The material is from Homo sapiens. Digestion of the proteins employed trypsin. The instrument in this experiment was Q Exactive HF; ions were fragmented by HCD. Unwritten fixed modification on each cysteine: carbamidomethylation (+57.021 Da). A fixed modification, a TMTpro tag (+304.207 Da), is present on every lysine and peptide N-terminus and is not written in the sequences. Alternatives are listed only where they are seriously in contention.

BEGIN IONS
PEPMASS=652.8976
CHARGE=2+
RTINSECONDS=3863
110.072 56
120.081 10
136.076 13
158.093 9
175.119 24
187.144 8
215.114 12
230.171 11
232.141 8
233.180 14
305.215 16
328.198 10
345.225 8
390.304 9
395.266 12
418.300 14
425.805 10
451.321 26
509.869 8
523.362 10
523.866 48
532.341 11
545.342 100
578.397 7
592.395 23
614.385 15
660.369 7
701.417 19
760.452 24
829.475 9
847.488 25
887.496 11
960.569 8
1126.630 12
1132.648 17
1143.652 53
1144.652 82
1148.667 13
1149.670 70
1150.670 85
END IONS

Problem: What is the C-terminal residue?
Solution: Arginine (R)

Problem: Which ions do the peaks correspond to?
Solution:
y1-NH3 158.093
y1 175.119
y2-NH3 215.114
y2 232.141
intact tag 305.215
y3-NH3 328.198
y3 345.225
a1 390.304
b1 418.300
b2 532.341
y5 545.342
y6 660.369
b4 760.452
b5-H2O 829.475
b5 847.488
y8 887.496
b6 960.569

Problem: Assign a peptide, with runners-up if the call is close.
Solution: LNLDSIIGR (confidence 99%)

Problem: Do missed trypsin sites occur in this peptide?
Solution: Zero.